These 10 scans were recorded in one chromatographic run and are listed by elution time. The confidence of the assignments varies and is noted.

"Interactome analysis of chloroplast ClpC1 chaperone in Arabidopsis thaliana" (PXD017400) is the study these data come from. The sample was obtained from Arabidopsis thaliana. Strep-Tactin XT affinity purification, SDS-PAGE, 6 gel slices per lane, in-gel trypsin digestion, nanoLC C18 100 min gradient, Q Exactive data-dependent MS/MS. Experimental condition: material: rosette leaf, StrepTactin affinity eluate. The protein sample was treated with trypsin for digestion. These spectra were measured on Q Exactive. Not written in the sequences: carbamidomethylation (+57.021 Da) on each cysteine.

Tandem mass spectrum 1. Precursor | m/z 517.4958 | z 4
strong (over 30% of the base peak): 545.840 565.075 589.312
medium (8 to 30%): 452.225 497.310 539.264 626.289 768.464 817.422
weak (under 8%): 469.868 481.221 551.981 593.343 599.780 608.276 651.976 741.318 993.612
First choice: RIGFDLDHDEKDSSYNR, high
Modified residues: none
Chemical formula: C87H131N27O32
Theoretical neutral mass: 2065.9453 Da
Cleavages seen: 7 of 16
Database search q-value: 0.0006
Fragment annotation: {"589.312": "b5", "817.422": "b7", "626.289": "y5", "539.264": "y4", "452.225": "y3", "741.318": "y6", "608.276": "y5-H2O", "599.780": "b10++"}

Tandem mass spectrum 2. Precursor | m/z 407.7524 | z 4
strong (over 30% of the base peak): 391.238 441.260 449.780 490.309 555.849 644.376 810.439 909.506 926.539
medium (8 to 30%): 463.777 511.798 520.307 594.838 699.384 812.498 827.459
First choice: IVKVDKELNVVMIK, high
Modified residues: none
Chemical formula: C74H134N18O20S
Theoretical neutral mass: 1626.9742 Da
Cleavages seen: 6 of 13
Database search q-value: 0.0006
Fragment annotation: {"391.238": "y3", "490.309": "y4", "644.376": "y11++", "511.798": "b9-NH3++", "520.307": "b9++", "812.498": "b7", "594.838": "y10++"}

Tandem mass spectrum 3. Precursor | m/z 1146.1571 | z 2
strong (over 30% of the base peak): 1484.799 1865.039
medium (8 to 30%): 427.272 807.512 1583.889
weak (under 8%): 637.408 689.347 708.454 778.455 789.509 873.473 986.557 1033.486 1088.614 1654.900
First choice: IGKQPIAVPSNVTIALEGQDLK, high
Modified residues: none
Chemical formula: C102H175N27O32
Theoretical neutral mass: 2290.2896 Da
Cleavages seen: 7 of 21
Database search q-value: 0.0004
Fragment annotation: {"1484.799": "y14", "1865.039": "y18", "1583.889": "y15", "427.272": "b4", "807.512": "b8", "1654.900": "y16", "689.347": "y6", "873.473": "y8", "637.408": "b6", "1088.614": "b11-NH3", "789.509": "b8-H2O", "986.557": "y9", "708.454": "b7"}

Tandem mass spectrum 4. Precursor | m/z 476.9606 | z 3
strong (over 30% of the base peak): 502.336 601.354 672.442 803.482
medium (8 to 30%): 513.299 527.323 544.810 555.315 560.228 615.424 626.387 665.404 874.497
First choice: VKLGDIMGLLNKK, very high
Modified residues: none
Chemical formula: C64H117N17O17S
Theoretical neutral mass: 1427.8534 Da
Cleavages seen: 8 of 12
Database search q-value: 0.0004
Fragment annotation: {"672.442": "y6", "803.482": "y7", "601.354": "y11++", "502.336": "y4", "626.387": "b6", "513.299": "b5", "665.404": "y12++", "544.810": "y10++", "615.424": "y5"}

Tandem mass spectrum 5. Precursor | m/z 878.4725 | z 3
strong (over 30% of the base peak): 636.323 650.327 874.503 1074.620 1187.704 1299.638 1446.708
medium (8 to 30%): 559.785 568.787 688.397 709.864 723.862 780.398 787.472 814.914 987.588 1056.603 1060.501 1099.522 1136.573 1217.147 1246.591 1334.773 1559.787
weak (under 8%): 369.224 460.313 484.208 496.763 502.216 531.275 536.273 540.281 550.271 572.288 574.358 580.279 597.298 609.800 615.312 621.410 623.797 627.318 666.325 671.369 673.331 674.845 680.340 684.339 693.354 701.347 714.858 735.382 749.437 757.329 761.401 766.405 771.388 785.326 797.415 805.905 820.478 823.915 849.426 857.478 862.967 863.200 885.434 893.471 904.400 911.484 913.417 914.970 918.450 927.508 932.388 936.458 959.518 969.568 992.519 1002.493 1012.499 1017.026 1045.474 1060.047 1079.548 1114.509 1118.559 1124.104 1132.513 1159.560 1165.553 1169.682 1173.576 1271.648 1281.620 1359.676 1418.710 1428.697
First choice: SLSVKPHADGSGYFISLSVNNSILK, very high
Modified residues: none
Chemical formula: C118H189N31O37
Theoretical neutral mass: 2632.3861 Da
Cleavages seen: 17 of 24
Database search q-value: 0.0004
Fragment annotation: {"1074.620": "y10", "874.503": "y8", "1187.704": "y11", "1299.638": "b13", "1446.708": "b14", "650.327": "b13++", "987.588": "y9", "723.862": "b14++", "1334.773": "y12", "568.787": "b12++", "814.914": "b16-H2O++", "787.472": "y7", "688.397": "y6", "1559.787": "b15", "1136.573": "b12", "559.785": "b12-H2O++", "780.398": "b15++", "1217.147": "y23++", "1056.603": "y10-H2O", "823.915": "b16++", "1271.648": "a13", "714.858": "b14-H2O++", "1418.710": "a14", "1428.697": "b14-H2O", "1281.620": "b13-H2O", "1124.104": "y21++", "749.437": "b7", "1079.548": "b11", "574.358": "y5", "540.281": "b11++", "1169.682": "y11-H2O", "1118.559": "b12-H2O", "460.313": "y4", "1060.047": "y20++", "857.478": "y8-NH3", "820.478": "b8", "531.275": "b11-H2O++", "992.519": "b10", "496.763": "b10++", "771.388": "b15-H2O++", "671.369": "y6-NH3", "969.568": "y9-H2O", "914.970": "b18-H2O++"}

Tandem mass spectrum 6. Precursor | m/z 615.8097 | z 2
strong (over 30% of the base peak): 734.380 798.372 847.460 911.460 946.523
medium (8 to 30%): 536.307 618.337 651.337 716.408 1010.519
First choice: GYVIM(ox)DFLEK, very high
Modified residues: oxidation on M5
Chemical formula: C57H87N11O17S
Theoretical neutral mass: 1229.6002 Da
Cleavages seen: 5 of 9
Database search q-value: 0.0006
Fragment annotation: {"911.460": "y7", "798.372": "y6", "847.460": "y7-CH4SO", "946.523": "y8-CH4SO", "651.337": "y5", "1010.519": "y8", "536.307": "y4"}

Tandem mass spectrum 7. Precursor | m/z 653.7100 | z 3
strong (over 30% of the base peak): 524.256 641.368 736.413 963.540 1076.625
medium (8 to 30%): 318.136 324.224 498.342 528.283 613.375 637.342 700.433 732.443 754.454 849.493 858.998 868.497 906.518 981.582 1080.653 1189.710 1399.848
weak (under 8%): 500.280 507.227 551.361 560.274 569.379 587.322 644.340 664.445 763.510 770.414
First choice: LEPGYPLIIGGIVIPHDR, very high
Modified residues: none
Chemical formula: C92H147N23O24
Theoretical neutral mass: 1958.0989 Da
Cleavages seen: 10 of 17
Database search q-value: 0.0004
Fragment annotation: {"963.540": "y9", "1076.625": "y10", "524.256": "y4", "736.413": "y6", "641.368": "int. PGYPLI", "637.342": "y5", "1189.710": "y11", "1399.848": "y13", "906.518": "y8", "528.283": "int. PGYPL", "858.998": "y16++", "700.433": "y13++", "849.493": "y7", "770.414": "b7", "560.274": "b5", "551.361": "int. PLIIGG"}

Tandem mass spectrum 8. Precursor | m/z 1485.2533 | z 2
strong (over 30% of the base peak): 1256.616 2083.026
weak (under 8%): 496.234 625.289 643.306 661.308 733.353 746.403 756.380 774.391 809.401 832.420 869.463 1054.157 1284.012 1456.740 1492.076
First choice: SLTETELLPITEADSIPSASGVYAVYDK, low
Fragment annotation: {"2083.026": "y20", "1256.616": "y12", "756.380": "b7-H2O", "1456.740": "y14", "774.391": "b7", "869.463": "b8-H2O", "661.308": "b6"}

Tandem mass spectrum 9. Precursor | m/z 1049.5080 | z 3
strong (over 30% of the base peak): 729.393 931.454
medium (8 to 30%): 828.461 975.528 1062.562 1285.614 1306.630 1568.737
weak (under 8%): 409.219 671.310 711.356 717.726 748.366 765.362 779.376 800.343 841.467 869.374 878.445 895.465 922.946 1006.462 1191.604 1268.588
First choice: LINSLNWAEDEPPVDFDESFVPSLQER, high
Modified residues: none
Chemical formula: C141H208N34O48
Theoretical neutral mass: 3145.4880 Da
Cleavages seen: 9 of 26
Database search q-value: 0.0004
Fragment annotation: {"729.393": "y6", "931.454": "y16++", "828.461": "y7", "1062.562": "y9", "1568.737": "y13", "1306.630": "y11", "1285.614": "b11", "975.528": "y8", "671.310": "int. PPVDFD", "1268.588": "b11-NH3", "895.465": "b8-NH3", "1191.604": "y10", "841.467": "b7", "922.946": "y16-NH3++"}

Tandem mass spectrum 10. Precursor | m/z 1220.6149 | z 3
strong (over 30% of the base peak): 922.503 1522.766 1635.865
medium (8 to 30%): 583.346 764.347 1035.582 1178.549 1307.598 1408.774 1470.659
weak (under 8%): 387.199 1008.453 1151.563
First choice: DRYM(ox)SPIEAVEYGLIDGVIDGDSIIPLEPVPDR, high
Modified residues: oxidation on M4
Chemical formula: C162H255N39O55S
Theoretical neutral mass: 3658.8076 Da
Cleavages seen: 10 of 32
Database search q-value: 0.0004
Fragment annotation: {"922.503": "y8", "1635.865": "y15", "1522.766": "y14", "1035.582": "y9", "1470.659": "b12", "1307.598": "b11", "1178.549": "b10", "764.347": "b13++", "387.199": "y3", "1008.453": "b8"}